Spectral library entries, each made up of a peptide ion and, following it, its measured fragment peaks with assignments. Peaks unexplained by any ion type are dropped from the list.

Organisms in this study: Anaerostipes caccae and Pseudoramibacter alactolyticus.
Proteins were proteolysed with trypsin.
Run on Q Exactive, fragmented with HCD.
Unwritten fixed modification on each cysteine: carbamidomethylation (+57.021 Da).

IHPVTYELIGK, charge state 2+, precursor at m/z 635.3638
moz 102.055; y 3; ion E immonium
moz 110.072; y 41; ion H immonium
moz 129.102; y 26; ion y1-H2O
moz 130.086; y 8; ion y1-NH3
moz 136.076; y 15; ion Y immonium
moz 147.113; y 18; ion y1
moz 169.134; y 13; ion internal-PV-CO
moz 173.129; y 5; ion internal-VT-CO
moz 186.124; y 7; ion y2-H2O
moz 187.108; y 5; ion y2-NH3
moz 197.128; y 9; ion internal-PV
moz 201.125; y 7; ion internal-VT
moz 204.134; y 17; ion y2
moz 223.155; y 33; ion a2
moz 227.175; y 3; ion internal-LI
moz 251.150; y 100; ion b2
moz 280.165; y 3; ion internal-PVT-H2O
moz 298.176; y 10; ion internal-PVT
moz 317.218; y 4; ion y3
moz 394.162; y 8; ion internal-TYE
moz 406.196; y 4; ion internal-YEL
moz 430.297; y 4; ion y4
moz 507.244; y 5; ion internal-TYEL
moz 510.293; y 5; ion y9^2
moz 559.344; y 4; ion y5
moz 569.814; y 6; ion y10-H2O^2
moz 578.822; y 7; ion y10^2
moz 590.282; y 20; ion internal-PVTYE
moz 703.369; y 31; ion internal-PVTYEL
moz 722.398; y 4; ion y6
moz 823.446; y 10; ion y7
moz 840.414; y 4; ion b7
moz 953.501; y 6; ion b8
moz 1019.579; y 77; ion y9
ID confidence: 0.99

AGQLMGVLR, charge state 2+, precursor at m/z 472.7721
moz 72.081; y 47; ion V immonium
moz 84.045; y 33; ion Q-NH3 immonium
moz 86.097; y 100; ion L/I immonium
moz 101.071; y 75; ion a2
moz 104.053; y 9; ion M immonium
moz 112.087; y 4; ion R-NH3 immonium
moz 129.066; y 43; ion b2
moz 158.092; y 5; ion y1-NH3
moz 175.119; y 27; ion y1
moz 185.165; y 6; ion internal-VL-CO
moz 186.088; y 12; ion internal-GQ
moz 213.160; y 4; ion internal-VL
moz 214.156; y 5; ion internal-QL-CO
moz 229.129; y 9; ion a3
moz 240.098; y 15; ion b3-NH3
moz 242.150; y 3; ion internal-QL
moz 257.124; y 35; ion b3
moz 271.175; y 8; ion y2-NH3
moz 288.138; y 4; ion internal-MGV
moz 288.172; y 3; ion y5^2
moz 288.204; y 7; ion y2
moz 299.171; y 3; ion internal-GQL
moz 353.183; y 8; ion b4-NH3
moz 370.209; y 3; ion b4
moz 387.273; y 3; ion y3
moz 444.293; y 48; ion y4
moz 575.334; y 60; ion y5
moz 688.417; y 39; ion y6
moz 799.448; y 3; ion y7-NH3
moz 816.477; y 4; ion y7
ID confidence: 0.99

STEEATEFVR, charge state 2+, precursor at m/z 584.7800
moz 84.045; y 43; ion E-H2O immonium
moz 102.055; y 98; ion E immonium
moz 161.092; y 68; ion a2
moz 171.076; y 96; ion b2-H2O
moz 175.118; y 60; ion y1
moz 189.087; y 68; ion b2
moz 213.088; y 16; ion internal-TE-H2O
moz 231.099; y 33; ion internal-TE
moz 259.091; y 28; ion internal-EE
moz 274.188; y 17; ion y2
moz 300.118; y 52; ion b3-H2O
moz 421.253; y 39; ion y3
moz 550.295; y 47; ion y4
moz 651.344; y 85; ion y5
moz 722.384; y 100; ion y6
moz 851.426; y 100; ion y7
moz 980.452; y 69; ion y8
ID confidence: 0.99

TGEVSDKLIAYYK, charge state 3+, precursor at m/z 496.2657
moz 129.103; y 100; ion y1-H2O
moz 130.087; y 24; ion y1-NH3
moz 131.082; y 31; ion a2
moz 136.076; y 72; ion Y immonium
moz 141.066; y 12; ion b2-H2O
moz 147.113; y 41; ion y1
moz 157.134; y 5; ion internal-IA-CO
moz 159.077; y 58; ion b2
moz 159.112; y 3; ion internal-VS-CO
moz 185.130; y 4; ion internal-IA
moz 187.072; y 21; ion internal-GE
moz 187.107; y 5; ion internal-VS
moz 199.181; y 9; ion internal-LI-CO
moz 201.124; y 16; ion internal-EV-CO
moz 207.112; y 3; ion internal-AY-CO
moz 211.109; y 3; ion internal-EV-H2O
moz 227.176; y 4; ion internal-LI
moz 229.118; y 4; ion internal-EV
moz 235.107; y 5; ion internal-AY
moz 244.129; y 7; ion internal-DK
moz 260.124; y 3; ion a3
moz 270.109; y 5; ion b3-H2O
moz 286.139; y 6; ion internal-GEV
moz 288.120; y 22; ion b3
moz 292.166; y 6; ion y2-H2O
moz 299.139; y 5; ion internal-YY-CO
moz 302.136; y 3; ion internal-VSD
moz 310.176; y 47; ion y2
moz 313.151; y 5; ion internal-SDK-H2O
moz 327.134; y 5; ion internal-YY
moz 331.161; y 8; ion internal-SDK
moz 348.191; y 5; ion internal-IAY
moz 444.248; y 6; ion internal-SDKL
moz 473.237; y 17; ion y3
moz 507.284; y 3; ion y8^2
moz 544.275; y 37; ion y4
moz 550.804; y 26; ion y9^2
moz 600.338; y 21; ion y10^2
moz 655.850; y 8; ion y11-H2O^2
moz 657.363; y 31; ion y5
moz 664.850; y 7; ion y11^2
moz 693.372; y 31; ion y12^2
moz 770.446; y 20; ion y6
moz 812.411; y 4; ion b8-H2O
moz 830.416; y 8; ion b8
moz 1100.601; y 20; ion y9
ID confidence: 0.99